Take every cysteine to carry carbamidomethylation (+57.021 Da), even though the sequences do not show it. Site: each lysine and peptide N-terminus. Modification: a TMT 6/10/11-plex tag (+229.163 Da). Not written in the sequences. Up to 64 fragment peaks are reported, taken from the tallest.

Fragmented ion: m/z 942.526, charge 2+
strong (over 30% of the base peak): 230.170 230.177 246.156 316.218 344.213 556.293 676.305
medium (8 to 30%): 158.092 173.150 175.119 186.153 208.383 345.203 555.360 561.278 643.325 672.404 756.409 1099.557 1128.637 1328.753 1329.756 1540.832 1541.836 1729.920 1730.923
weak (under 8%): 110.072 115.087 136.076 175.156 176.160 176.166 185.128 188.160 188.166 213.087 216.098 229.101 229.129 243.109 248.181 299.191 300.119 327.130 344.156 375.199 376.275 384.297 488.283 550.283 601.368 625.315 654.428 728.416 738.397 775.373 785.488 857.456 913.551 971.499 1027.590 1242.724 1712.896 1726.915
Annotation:
tag ion	230.17
b_1	344.21
a_1	316.22
b_3	556.29
y_2	246.16
y_1	175.12
y_12 isotope	1329.76
y_14 isotope	1541.84
y_12	1328.75
b_4	643.33
b_5	756.41
y_14	1540.83
b_8	1099.56
y_1-NH3	158.09
y_6	672.40
y_10	1128.64
int PD	213.09
int PDS	300.12
y_9	1027.59
b_6	857.46
b_7	971.50
int TNQ	344.16
y_2-NH3	229.13
y_5	601.37
y_7	785.49
a_5	728.42
b_4-H2O	625.32
int IA	185.13
int NQ	243.11
int TN	216.10
y_8	913.55
y_4	488.28
y_3	375.20
b_5-H2O	738.40
Potential peptides:
#1 NPDSITNQIALLEAR | very strong, 99%
Chemical formula: C78[13C]4H139N22[15N]O27
Theoretical neutral mass: 1883.0315 Da
Bonds covered: 13 of 14
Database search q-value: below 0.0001
Protein: Structural maintenance of chromosomes protein 4 (SMC4, Q9NTJ3)
Protein positions: 1068-1082
Organism: Homo sapiens
Observed mass: 1883.037 Da

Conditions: Sample: Homo sapiens. The sample: run type: fraction series; material: cells; fraction: 4. Enzymatic digestion was performed using trypsin. Precursors were fragmented using HCD; instrument: Q Exactive HF.